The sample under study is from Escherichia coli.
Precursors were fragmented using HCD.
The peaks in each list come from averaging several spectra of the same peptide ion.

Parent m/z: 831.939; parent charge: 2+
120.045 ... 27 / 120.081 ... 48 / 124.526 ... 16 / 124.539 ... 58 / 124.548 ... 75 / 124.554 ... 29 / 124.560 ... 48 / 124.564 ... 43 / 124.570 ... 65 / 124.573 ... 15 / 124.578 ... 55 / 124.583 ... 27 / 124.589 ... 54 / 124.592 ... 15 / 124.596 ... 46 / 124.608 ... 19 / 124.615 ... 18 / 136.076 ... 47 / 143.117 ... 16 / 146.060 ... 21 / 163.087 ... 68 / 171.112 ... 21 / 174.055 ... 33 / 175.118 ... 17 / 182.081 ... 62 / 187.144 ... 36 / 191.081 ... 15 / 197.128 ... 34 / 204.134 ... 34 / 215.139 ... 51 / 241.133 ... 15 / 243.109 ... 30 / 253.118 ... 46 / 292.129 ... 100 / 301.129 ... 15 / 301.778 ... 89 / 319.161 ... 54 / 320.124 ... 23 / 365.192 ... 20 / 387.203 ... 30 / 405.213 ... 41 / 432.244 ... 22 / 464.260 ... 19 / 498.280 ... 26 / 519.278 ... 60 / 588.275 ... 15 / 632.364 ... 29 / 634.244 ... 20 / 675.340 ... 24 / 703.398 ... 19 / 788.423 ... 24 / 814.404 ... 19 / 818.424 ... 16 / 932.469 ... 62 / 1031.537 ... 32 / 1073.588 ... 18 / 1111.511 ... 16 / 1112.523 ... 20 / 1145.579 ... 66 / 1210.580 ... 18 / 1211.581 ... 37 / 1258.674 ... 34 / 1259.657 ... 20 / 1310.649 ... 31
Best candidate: LTW(+3.99)LNVNDALSIDGK (prob. 0.99)
Elemental formula: C73H119N19O25; Taxon: Escherichia coli
What each peak is: 187.14 -> a2; 197.13 -> b2-18; 204.13 -> y2; 215.14 -> b2; 319.16 -> y3; 387.20 -> b3-18; 405.21 -> b3; 432.24 -> y4; 519.28 -> y5; 703.40 -> y7; 818.42 -> y8; 932.47 -> y9; 1145.58 -> y11; 1258.67 -> y12; 1259.66 -> y12 isotope